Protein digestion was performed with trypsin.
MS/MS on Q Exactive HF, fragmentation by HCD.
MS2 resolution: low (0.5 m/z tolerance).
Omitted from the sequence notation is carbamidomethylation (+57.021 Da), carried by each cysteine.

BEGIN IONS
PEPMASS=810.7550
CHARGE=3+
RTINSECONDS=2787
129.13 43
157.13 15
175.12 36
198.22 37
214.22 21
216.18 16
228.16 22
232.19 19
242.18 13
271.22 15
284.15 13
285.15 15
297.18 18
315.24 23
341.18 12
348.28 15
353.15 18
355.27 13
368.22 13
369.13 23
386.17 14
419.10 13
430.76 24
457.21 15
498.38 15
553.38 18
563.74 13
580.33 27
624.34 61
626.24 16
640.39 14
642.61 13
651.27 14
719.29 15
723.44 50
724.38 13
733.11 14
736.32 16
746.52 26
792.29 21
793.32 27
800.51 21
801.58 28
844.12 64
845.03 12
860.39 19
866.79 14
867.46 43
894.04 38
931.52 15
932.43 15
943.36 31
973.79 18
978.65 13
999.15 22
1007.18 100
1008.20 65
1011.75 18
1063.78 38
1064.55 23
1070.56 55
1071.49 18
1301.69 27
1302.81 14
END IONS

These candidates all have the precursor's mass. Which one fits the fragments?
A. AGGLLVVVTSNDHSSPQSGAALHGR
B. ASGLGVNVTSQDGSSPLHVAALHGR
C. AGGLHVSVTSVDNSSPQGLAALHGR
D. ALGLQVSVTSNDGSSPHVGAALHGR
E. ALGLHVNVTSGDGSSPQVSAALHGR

Answer B: ASGLGVNVTSQDGSSPLHVAALHGR. For the b and y ions, the match counts are 9 for A, 15 for B, 7 for C, 9 for D and 10 for E.

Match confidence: 0.99
Fragment ions: {"157.13": "y1-H2O", "175.12": "y1", "216.18": "b3", "232.19": "y2", "368.22": "b5-H2O", "369.13": "y3", "386.17": "b5", "430.76": "y8++", "553.38": "y5", "624.34": "y6", "651.27": "y13++", "723.44": "y7", "724.38": "y7 13C", "860.39": "y8", "866.79": "y17++", "973.79": "y19++", "1070.56": "y10", "1071.49": "y10 13C", "1301.69": "y13", "1302.81": "y13 13C"}